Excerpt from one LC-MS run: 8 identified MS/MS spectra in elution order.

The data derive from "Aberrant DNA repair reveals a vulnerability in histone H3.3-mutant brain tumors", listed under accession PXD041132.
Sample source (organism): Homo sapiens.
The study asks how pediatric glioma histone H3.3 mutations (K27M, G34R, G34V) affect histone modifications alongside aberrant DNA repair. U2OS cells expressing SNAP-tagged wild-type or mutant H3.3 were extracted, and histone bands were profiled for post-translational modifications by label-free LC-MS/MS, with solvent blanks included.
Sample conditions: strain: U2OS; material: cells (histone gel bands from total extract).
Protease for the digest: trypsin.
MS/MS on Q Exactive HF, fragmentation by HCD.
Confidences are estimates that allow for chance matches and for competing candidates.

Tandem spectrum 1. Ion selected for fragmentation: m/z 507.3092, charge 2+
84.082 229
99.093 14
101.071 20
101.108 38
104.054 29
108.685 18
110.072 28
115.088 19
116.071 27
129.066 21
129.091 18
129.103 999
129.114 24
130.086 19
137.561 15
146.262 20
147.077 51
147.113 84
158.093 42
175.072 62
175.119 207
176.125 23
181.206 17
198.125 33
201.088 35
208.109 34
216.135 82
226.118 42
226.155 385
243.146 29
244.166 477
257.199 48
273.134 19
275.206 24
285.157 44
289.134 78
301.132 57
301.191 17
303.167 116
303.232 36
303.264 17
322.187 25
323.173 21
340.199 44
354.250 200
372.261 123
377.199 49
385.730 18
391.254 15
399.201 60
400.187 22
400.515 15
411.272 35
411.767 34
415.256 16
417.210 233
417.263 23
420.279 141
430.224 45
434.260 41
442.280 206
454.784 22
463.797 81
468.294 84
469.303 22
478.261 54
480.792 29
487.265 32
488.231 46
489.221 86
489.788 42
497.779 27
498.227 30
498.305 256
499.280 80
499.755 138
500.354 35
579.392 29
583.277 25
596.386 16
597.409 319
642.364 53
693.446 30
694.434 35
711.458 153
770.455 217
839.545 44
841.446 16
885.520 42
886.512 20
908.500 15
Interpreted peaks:
  147.113 y1
  244.166 y2
  372.261 y3
  500.354 y4
  597.409 y5
  711.458 y6
  839.545 y7
  420.279 y7 2+
  463.797 y8 2+
  175.072 b2
  303.167 b3
  417.210 b4
  642.364 b6
  770.455 b7
  385.730 b7 2+
  434.260 b8 2+
  129.103 y1-H2O
  130.086 y1-NH3
  226.155 y2-H2O
  354.250 y3-H2O
  694.434 y6-NH3
  411.767 y7-NH3 2+
  454.784 y8-H2O 2+
  285.157 b3-H2O
  399.201 b4-H2O
  400.187 b4-NH3
  147.077 a2
  498.305 p-H2O 2+
  340.199 KNP internal
  468.294 KNPK internal
  84.082 imm. K-NH3
  101.108 imm. K
Assignment: SSKNPKKPK [99%]
Elemental formula: C44H80N14O13
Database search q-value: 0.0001
Protein: Histone H1.1 (H1-1, Q02539)

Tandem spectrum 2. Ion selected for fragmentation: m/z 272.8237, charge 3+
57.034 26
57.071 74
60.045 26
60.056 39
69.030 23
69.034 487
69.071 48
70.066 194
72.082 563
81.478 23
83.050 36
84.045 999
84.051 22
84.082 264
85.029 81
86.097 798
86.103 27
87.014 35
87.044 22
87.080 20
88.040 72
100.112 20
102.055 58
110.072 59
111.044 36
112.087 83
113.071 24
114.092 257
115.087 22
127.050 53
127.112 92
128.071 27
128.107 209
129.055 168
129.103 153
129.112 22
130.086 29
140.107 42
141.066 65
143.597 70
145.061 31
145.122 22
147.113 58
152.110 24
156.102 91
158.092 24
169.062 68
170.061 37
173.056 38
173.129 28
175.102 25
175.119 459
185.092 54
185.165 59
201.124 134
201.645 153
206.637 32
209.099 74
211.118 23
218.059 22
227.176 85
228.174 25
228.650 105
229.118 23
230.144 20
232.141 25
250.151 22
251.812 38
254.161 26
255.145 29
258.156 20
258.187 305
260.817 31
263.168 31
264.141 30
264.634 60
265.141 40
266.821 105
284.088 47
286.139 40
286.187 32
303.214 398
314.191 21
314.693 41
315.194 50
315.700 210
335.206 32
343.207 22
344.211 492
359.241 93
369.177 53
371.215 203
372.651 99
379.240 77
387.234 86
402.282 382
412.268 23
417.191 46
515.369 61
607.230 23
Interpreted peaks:
  175.119 y1
  303.214 y2
  152.110 y2 2+
  402.282 y3
  201.645 y3 2+
  515.369 y4
  258.187 y4 2+
  315.700 y5 2+
  344.211 y6 2+
  158.092 y1-NH3
  286.187 y2-NH3
  143.597 y2-NH3 2+
  335.206 y6-H2O 2+
  169.062 b2-H2O
  284.088 b3-H2O
  102.055 a1
  266.821 p-H2O 3+
  145.061 GD-CO internal
  173.056 GD internal
  201.124 DI-CO internal
  229.118 DI internal
  286.139 GDI internal
  72.082 imm. V
  84.045 imm. E-H2O
  84.082 imm. K-NH3
  86.097 imm. L/I
  88.040 imm. D
  112.087 imm. R-NH3
  129.112 imm. R
Assignment: EGDIVKR [99%]
Elemental formula: C34H61N11O12
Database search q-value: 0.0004
Protein: ATP synthase F(1) complex subunit alpha, mitochondrial (ATP5F1A, P25705)

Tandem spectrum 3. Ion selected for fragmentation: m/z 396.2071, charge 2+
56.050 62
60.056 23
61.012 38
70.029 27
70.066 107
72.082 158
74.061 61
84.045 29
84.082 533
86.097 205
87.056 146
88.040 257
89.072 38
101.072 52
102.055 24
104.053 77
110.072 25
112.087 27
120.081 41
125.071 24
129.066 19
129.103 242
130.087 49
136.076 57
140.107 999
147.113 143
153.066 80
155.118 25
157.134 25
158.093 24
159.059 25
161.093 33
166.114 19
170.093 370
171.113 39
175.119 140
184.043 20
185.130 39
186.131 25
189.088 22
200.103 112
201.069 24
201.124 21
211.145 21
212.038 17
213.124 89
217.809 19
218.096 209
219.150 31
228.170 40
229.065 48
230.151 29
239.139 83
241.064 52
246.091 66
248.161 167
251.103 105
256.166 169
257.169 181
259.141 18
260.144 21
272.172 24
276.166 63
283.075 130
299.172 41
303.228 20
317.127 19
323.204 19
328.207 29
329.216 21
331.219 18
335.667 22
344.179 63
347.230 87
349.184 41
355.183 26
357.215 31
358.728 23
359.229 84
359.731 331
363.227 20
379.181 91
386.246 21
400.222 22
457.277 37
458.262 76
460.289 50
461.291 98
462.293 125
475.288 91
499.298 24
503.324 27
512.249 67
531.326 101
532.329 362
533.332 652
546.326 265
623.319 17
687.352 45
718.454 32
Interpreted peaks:
  147.113 y1
  248.161 y2
  347.230 y3
  475.288 y4
  546.326 y5
  246.091 b2
  317.127 b3
  129.103 y1-H2O
  130.087 y1-NH3
  230.151 y2-H2O
  329.216 y3-H2O
  457.277 y4-H2O
  458.262 y4-NH3
  229.065 b2-NH3
  87.056 a1
  218.096 a2
  72.082 imm. V
  74.061 imm. T
  84.045 imm. Q-NH3
  84.082 imm. K-NH3
  101.072 imm. Q
  104.053 imm. M
Assignment: NMAQVTK [99%]
Elemental formula: C32H58N10O11S
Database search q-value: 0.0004
Protein: Charged multivesicular body protein 1a (CHMP1A, Q9HD42)

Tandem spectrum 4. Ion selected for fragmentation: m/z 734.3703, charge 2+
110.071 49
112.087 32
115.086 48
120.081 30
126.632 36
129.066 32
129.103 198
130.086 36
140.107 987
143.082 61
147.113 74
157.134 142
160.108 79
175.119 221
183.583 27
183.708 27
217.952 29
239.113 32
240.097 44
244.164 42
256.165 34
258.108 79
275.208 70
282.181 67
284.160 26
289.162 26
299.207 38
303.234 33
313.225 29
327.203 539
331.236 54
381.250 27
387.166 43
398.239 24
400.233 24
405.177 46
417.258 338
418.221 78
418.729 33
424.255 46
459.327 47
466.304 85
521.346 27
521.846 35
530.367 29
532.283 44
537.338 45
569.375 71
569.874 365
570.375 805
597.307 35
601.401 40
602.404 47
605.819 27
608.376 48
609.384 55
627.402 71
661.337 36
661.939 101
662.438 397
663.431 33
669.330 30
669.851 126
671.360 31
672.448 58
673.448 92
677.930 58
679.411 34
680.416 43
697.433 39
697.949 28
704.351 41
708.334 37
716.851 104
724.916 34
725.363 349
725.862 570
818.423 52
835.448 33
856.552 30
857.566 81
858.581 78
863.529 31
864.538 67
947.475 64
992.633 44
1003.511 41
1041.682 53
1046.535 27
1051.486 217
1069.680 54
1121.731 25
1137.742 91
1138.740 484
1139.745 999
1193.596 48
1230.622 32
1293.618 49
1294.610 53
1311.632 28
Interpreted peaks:
  175.119 y1
  289.162 y2
  417.258 y3
  532.283 y4
  835.448 y6
  605.819 y9 2+
  669.851 y10 2+
  258.108 b2
  405.177 b3
  1051.486 b8
  1293.618 b10
  400.233 y3-NH3
  671.360 y5-NH3
  818.423 y6-NH3
  947.475 y7-NH3
  1046.535 y8-NH3
  1193.596 y9-NH3
  597.307 y9-NH3 2+
  661.337 y10-NH3 2+
  240.097 b2-H2O
  387.166 b3-H2O
  725.363 p-H2O 2+
  725.862 p-NH3 2+
  112.087 imm. R-NH3
  120.081 imm. F
  1294.610 b10 M+1
Assignment: EQFVEFRDKNR [99%]
Elemental formula: C64H98N20O20
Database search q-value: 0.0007
Protein: Calumenin (CALU, O43852)

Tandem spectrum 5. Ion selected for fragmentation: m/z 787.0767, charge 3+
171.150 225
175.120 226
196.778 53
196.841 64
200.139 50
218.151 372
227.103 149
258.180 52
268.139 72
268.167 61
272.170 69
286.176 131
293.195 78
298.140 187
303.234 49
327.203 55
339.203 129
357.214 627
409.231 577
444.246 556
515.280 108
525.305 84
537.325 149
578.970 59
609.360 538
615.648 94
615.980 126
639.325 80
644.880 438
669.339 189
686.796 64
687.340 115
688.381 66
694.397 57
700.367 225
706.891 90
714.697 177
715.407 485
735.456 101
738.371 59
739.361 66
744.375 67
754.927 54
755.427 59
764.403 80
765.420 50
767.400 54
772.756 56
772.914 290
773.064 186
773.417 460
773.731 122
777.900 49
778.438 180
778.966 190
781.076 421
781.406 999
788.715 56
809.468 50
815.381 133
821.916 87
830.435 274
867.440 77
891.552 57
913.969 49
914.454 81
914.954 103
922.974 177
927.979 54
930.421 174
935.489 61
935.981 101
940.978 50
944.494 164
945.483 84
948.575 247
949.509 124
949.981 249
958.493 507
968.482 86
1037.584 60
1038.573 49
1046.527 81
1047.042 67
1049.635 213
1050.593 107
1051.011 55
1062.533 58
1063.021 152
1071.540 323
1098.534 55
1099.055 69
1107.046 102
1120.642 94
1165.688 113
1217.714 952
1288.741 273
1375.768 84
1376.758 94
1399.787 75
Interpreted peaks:
  218.151 y2
  444.246 y4
  515.280 y5
  700.367 y7
  815.381 y8
  930.421 y9
  968.482 y18 2+
  1046.527 y19 2+
  268.139 b2
  715.407 b12 2+
  772.914 b13 2+
  830.435 b14 2+
  922.974 b16 2+
  958.493 b17 2+
  1071.540 b19 2+
  1107.046 b20 2+
  200.139 y2-H2O
  706.891 b12-NH3 2+
  764.403 b13-NH3 2+
  821.916 b14-NH3 2+
  913.969 b16-H2O 2+
  914.454 b16-NH3 2+
  949.981 b17-NH3 2+
  1062.533 b19-H2O 2+
  1063.021 b19-NH3 2+
  1098.534 b20-NH3 2+
  781.076 p-H2O 3+
  781.406 p-NH3 3+
  298.140 APE internal
  327.203 QVV internal
  525.305 PQVVT internal
  773.417 b13 2+ M+1
  914.954 b16-NH3 2+ M+1
Assignment: (pyro)-QRRPLRPQVVTDDDGQAPEAK [90%]
Elemental formula: C99H163N33O34
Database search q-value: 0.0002
Protein: Adipocyte plasma membrane-associated protein (APMAP, Q9HDC9)

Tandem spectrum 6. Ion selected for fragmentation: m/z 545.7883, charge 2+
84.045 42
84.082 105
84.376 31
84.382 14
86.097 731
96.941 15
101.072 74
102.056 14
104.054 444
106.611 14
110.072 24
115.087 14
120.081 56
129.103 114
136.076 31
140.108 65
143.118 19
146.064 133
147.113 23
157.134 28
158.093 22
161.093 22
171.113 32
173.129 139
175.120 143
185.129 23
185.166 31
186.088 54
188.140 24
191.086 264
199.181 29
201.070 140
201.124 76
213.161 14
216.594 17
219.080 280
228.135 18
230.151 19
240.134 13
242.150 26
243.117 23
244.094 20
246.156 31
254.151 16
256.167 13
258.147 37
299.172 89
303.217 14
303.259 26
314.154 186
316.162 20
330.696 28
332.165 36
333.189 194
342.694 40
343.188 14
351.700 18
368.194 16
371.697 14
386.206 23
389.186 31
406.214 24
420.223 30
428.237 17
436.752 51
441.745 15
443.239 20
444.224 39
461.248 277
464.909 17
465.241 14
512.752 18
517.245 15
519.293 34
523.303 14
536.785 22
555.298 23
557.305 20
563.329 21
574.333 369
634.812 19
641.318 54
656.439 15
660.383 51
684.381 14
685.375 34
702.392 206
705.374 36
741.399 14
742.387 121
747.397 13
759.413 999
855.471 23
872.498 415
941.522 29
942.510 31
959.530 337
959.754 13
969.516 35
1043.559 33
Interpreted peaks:
  175.120 y1
  246.156 y2
  333.189 y3
  461.248 y4
  574.333 y5
  702.392 y6
  351.700 y6 2+
  759.413 y7
  872.498 y8
  436.752 y8 2+
  959.530 y9
  219.080 b2
  332.165 b3
  389.186 b4
  517.245 b5
  158.093 y1-NH3
  316.162 y3-NH3
  443.239 y4-H2O
  444.224 y4-NH3
  557.305 y5-NH3
  684.381 y6-H2O
  342.694 y6-H2O 2+
  343.188 y6-NH3 2+
  741.399 y7-H2O
  742.387 y7-NH3
  371.697 y7-NH3 2+
  855.471 y8-NH3
  428.237 y8-NH3 2+
  941.522 y9-H2O
  942.510 y9-NH3
  201.070 b2-H2O
  314.154 b3-H2O
  191.086 a2
  536.785 p-H2O 2+
  143.118 LG-CO internal
  171.113 LG internal
  173.129 SL-CO internal
  186.088 GQ internal
  201.124 SL internal
  240.134 SLG-H2O internal
  242.150 QL internal
  258.147 SLG internal
  299.172 LGQ internal
  386.206 SLGQ internal
  84.045 imm. Q-NH3
  86.097 imm. L/I
  101.072 imm. Q
  104.054 imm. M
Assignment: MSLGQLQSAR [99%]
Elemental formula: C44H79N15O15S
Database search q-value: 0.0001
Protein: LIM and cysteine-rich domains protein 1 (LMCD1, Q9NZU5)

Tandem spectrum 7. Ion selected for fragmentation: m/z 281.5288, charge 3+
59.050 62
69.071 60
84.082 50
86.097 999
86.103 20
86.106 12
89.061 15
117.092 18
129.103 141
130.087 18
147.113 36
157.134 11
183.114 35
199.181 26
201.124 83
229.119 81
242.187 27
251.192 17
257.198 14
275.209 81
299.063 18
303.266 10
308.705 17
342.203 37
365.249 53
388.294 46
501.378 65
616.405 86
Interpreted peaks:
  147.113 y1
  275.209 y2
  388.294 y3
  501.378 y4
  251.192 y4 2+
  616.405 y5
  308.705 y5 2+
  365.249 y6 2+
  342.203 b3
  129.103 y1-H2O
  130.087 y1-NH3
  257.198 y2-H2O
  199.181 a2
  201.124 LD-CO internal
  229.119 LD internal
  242.187 IK internal
  84.082 imm. K-NH3
  86.097 imm. L/I
Assignment: ILDLIKK [98%]
Elemental formula: C40H75N9O10
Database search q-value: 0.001

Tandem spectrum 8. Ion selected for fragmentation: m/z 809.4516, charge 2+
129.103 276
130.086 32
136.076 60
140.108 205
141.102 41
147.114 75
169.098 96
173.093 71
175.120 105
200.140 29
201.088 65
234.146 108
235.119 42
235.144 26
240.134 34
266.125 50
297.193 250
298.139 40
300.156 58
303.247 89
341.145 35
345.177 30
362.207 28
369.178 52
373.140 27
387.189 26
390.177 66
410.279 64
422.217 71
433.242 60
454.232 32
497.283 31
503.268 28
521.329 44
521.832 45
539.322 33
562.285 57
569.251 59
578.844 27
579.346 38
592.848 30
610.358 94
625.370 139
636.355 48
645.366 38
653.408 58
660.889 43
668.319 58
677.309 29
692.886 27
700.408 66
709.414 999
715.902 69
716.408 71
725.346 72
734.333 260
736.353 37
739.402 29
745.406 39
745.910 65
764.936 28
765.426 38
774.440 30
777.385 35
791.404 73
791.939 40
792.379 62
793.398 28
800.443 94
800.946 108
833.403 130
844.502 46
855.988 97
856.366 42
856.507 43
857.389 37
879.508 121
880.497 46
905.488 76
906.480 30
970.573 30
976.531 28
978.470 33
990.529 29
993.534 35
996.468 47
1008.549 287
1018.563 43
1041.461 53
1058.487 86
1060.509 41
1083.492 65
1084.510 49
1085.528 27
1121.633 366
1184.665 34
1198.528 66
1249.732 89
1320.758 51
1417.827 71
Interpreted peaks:
  147.114 y1
  234.146 y2
  879.508 y8
  1008.549 y9
  1121.633 y10
  1249.732 y11
  625.370 y11 2+
  1320.758 y12
  660.889 y12 2+
  1417.827 y13
  709.414 y13 2+
  201.088 b2
  298.139 b3
  369.178 b4
  610.358 b6
  739.402 b7
  692.886 b13 2+
  129.103 y1-H2O
  130.086 y1-NH3
  700.408 y13-H2O 2+
  764.936 y14-H2O 2+
  765.426 y14-NH3 2+
  173.093 a2
  800.443 p-H2O 2+
  800.946 p-NH3 2+
  141.102 PA-CO internal
  169.098 PA internal
  200.140 AK internal
  297.193 PAK internal
  410.279 PAKI internal
  539.322 PAKIE internal
Assignment: AEPAKIEAFRASLSK [99%]
Elemental formula: C72H120N20O22
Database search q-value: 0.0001
Protein: Phosphoglycerate kinase 1 (PGK1, P00558)